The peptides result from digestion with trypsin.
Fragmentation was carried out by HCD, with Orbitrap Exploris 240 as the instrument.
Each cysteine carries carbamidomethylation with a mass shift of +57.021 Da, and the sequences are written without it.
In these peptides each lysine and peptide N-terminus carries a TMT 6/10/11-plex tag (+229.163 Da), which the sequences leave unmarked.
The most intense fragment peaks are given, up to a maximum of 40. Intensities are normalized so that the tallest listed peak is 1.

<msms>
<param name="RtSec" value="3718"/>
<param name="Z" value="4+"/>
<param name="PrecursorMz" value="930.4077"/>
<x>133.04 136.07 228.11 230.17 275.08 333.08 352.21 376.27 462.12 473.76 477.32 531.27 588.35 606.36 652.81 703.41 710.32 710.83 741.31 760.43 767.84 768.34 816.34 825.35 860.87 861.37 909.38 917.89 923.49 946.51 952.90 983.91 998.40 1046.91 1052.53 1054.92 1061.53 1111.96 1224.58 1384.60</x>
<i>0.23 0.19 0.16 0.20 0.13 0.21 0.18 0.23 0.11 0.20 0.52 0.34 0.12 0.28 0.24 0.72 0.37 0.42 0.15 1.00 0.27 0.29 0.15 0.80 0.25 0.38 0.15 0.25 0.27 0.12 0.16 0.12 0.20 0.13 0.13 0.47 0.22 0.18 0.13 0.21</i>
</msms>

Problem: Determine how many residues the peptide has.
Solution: Number of residues: 27.

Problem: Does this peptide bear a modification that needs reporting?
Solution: Modifications to report: none.

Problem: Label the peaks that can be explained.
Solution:
y1 +K: 376.27
y2 +T: 477.32
y3 +E: 606.36
y4 +P: 703.41
y4(2+): 352.21
y5 +G: 760.43
y6 +Y: 923.49
y7 +E: 1052.53
y9 +GD: 1224.58
y10 +C: 1384.60
b4: 946.51
b4(2+): 473.76
b5 +D: 1061.53
b5(2+): 531.27
b8(2+) +GGE: 652.81
b9(2+) +D: 710.32
b10(2+) +D: 767.84
b11(2+) +D: 825.35
b12(2+) +A: 860.87
b13(2+) +N: 917.89
b15(2+) +CN: 1054.92
y3-H2O: 588.35
b11-H2O(2+): 816.34
b13-NH3(2+): 909.38
int. NC: 275.08
int. CGD: 333.08
int. CGDE: 462.12
imm. C(cam): 133.04
imm. Y: 136.07
cleaved tag: 230.17
b9(2+) isotope: 710.83
b10(2+) isotope: 768.34
b12(2+) isotope: 861.37

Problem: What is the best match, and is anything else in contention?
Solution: DKEDDGGEDDDANCNLICGDEYGPETK
Confidence: confident
Alternatives: n/a

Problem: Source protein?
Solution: ATP-dependent RNA helicase A (Dhx9, O70133), residues 597 to 623.

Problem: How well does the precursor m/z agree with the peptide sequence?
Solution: Error in ppm: -13.1 (calculated m/z 930.4198).

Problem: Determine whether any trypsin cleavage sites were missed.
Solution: n = 1; after K2.